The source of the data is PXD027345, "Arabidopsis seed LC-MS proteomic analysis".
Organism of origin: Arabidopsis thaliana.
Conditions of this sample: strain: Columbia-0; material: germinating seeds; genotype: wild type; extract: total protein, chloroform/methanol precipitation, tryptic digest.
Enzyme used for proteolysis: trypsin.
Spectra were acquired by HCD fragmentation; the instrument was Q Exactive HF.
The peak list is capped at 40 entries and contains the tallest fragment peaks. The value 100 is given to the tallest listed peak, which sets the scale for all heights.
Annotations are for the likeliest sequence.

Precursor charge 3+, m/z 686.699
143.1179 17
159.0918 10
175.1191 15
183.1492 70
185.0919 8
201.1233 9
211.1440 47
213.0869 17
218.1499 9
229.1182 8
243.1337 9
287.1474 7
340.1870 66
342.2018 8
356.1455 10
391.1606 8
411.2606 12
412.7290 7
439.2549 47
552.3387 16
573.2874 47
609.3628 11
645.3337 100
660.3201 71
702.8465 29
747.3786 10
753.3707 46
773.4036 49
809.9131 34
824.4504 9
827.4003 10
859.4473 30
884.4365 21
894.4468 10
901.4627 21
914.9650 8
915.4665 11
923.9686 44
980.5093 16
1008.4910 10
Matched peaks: [(218.1499, "y2 +AK"), (573.2874, "y5 +PEE"), (287.1474, "y5²⁺"), (660.3201, "y6 +S"), (773.4036, "y7 +I"), (901.4627, "y8 +Q"), (609.3628, "b6"), (201.1233, "y2-NH3"), (884.4365, "y8-NH3"), (143.1179, "a2"), (340.1870, "int. PLE"), (342.2018, "int. LEV"), (356.1455, "int. PEE"), (439.2549, "int. PLEV"), (552.3387, "int. PLEVI")]
Best hit: GLPLEVITNGYQISPEEAK (0.90)
Formula: C92H148N22O31 | Cleavages seen: 6 of 18 | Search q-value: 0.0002 | Protein: 12S seed storage protein CRB (CRB, P15456) | Observed mass: 2057.075 Da | Order not fixed by the main ion series: G1-V6, I7-Y11, P15-E17, A18-K19